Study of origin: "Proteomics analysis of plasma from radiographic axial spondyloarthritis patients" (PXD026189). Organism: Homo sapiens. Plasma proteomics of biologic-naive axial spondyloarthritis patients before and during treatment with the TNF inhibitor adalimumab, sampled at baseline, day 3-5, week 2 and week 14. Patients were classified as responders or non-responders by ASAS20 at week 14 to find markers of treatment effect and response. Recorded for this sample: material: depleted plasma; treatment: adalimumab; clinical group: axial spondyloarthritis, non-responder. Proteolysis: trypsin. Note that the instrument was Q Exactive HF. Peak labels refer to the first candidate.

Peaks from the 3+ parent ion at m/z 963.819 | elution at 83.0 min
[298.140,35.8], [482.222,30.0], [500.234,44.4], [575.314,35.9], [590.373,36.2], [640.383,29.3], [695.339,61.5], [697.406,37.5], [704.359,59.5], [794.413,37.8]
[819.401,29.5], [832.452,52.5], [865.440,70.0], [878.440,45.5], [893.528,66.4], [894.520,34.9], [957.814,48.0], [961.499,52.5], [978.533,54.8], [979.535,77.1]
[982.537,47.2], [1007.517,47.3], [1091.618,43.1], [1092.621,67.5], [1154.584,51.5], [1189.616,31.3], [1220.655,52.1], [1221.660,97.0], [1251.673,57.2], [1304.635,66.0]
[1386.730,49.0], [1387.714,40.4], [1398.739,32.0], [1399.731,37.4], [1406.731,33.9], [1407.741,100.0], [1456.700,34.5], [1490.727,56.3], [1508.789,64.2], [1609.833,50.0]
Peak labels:
ion	m/z
b8	893.528
y11	1304.635
y6	704.359
b11	1251.673
y12	1490.727
y8	961.499
y7	832.452
p-NH3 3+	957.814
b6	697.406
b12 iso1	1399.731
y5	575.314
b12	1398.739
y10	1189.616
y13 2+	819.401
b5	640.383
Possible sequences:
1. LREQLGPVTQEFWDN[Deamidated]LEKETEGLR via the M+1 peak 90%
Mods: deamidation on N15; Formula: C127H198N34O43; Monoisotopic mass: 2887.4352 Da; Bond coverage: 11 of 23; Protein's organism: Homo sapiens; Order not shown by the fragments: L1-L5, P7-V8, T9-E11, N15-L16, T20-R24